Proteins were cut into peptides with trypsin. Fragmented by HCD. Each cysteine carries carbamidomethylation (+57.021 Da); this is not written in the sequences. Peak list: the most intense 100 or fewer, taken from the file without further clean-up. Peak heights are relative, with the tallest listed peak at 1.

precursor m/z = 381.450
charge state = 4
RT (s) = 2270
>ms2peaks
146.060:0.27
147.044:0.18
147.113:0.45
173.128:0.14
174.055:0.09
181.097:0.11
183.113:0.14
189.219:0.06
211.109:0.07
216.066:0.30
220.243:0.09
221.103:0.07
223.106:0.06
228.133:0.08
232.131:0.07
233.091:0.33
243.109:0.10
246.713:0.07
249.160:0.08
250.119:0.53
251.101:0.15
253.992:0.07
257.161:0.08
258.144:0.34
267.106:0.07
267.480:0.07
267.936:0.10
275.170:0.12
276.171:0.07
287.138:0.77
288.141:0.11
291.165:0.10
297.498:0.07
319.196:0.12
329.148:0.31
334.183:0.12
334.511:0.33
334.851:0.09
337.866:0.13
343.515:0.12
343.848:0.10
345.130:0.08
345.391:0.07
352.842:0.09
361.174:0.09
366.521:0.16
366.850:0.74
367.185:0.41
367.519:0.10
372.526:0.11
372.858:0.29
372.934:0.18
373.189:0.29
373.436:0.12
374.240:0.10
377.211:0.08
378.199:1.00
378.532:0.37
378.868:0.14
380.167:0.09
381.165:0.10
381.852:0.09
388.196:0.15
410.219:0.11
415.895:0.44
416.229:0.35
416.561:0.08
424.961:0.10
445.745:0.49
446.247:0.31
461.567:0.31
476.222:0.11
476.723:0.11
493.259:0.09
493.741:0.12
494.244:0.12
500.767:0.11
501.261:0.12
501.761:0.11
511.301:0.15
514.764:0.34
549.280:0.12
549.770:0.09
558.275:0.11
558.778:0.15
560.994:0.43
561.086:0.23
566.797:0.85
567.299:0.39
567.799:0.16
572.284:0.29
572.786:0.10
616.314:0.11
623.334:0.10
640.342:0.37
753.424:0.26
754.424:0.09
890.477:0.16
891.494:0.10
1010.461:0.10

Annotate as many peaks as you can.
y9^3 378.199 | y9^2 566.797 | a2 250.119 | y7^2 445.745 | y1 147.113 | y10^3 415.895 | y9^2 iso1 567.299 | y5 640.342 | y9^3 iso1 378.532 | y10^3 iso1 416.229 | y2-NH3 258.144 | y7^2 iso1 446.247 | y6 753.424 | y9^2 iso2 567.799 | y7 890.477 | y4 511.301 | y9-NH3^2 iso1 558.778 | y9^3 iso2 378.868 | y2 275.170 | y8-NH3^2 501.261 | y9-NH3^2 558.275 | y8-NH3^2 iso1 501.761 | y8-H2O^2 500.767 | y10^2 623.334 | y3 374.240 | y6 iso1 754.424 | int(NQH) 380.167 | y2-H2O 257.161 | y10^3 iso2 416.561 | y6^2 377.211 | y7^3 297.498

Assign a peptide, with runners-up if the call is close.
- NYLNQHIEHVQK (almost certain)